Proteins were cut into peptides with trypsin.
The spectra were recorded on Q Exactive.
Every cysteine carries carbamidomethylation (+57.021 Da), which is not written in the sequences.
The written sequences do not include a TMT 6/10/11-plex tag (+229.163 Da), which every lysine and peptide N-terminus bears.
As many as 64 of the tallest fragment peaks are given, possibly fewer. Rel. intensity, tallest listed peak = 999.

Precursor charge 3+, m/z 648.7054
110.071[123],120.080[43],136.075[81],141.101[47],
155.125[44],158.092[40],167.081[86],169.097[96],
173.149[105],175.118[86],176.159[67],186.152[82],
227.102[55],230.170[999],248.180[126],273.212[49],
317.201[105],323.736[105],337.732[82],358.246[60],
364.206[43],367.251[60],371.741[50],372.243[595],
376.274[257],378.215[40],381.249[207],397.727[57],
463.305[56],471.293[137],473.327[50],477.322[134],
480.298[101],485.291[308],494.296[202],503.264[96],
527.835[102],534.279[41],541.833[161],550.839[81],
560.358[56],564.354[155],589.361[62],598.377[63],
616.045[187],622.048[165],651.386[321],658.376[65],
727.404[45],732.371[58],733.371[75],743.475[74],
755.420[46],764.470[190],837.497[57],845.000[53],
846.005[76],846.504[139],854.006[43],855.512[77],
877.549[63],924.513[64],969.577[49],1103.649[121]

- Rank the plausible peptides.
  SKS[+79.9663]PEILSSTK, probability 0.99

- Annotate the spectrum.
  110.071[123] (?),120.080[43] (?),136.075[81] (?),141.101[47] (?),
155.125[44] (?),158.092[40] (?),167.081[86] (?),169.097[96] (?),
173.149[105] (?),175.118[86] (?),176.159[67] (?),186.152[82] (?),
227.102[55] (?),230.170[999] (whole tag),248.180[126] (?),273.212[49] (?),
317.201[105] (b1),323.736[105] (?),337.732[82] (b2(2+)),358.246[60] (?),
364.206[43] (?),367.251[60] (?),371.741[50] (?),372.243[595] (b3-98(2+)),
376.274[257] (y1),378.215[40] (?),381.249[207] (?),397.727[57] (?),
463.305[56] (?),471.293[137] (?),473.327[50] (?),477.322[134] (y2),
480.298[101] (?),485.291[308] (b5-98(2+)),494.296[202] (?),503.264[96] (?),
527.835[102] (?),534.279[41] (b5(2+)),541.833[161] (b6-98(2+)),550.839[81] (?),
560.358[56] (?),564.354[155] (y3),589.361[62] (?),598.377[63] (b7-98(2+)),
616.045[187] (precursor-98(3+)),622.048[165] (?),651.386[321] (y4),658.376[65] (?),
727.404[45] (?),732.371[58] (?),733.371[75] (?),743.475[74] (b3-98),
755.420[46] (?),764.470[190] (y5),837.497[57] (?),845.000[53] (?),
846.005[76] (?),846.504[139] (?),854.006[43] (?),855.512[77] (?),
877.549[63] (y6),924.513[64] (?),969.577[49] (b5-98),1103.649[121] (y8)

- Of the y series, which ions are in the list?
  y1, y2, y3, y4, y5, y6 and y8.

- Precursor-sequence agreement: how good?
  -0.3 ppm, based on a calculated m/z of 648.7056.

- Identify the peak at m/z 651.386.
  The ion y4 accounts for m/z 651.386: the last 4 residues (SSTK), charge 1+.

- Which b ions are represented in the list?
  b1, b2 and b5.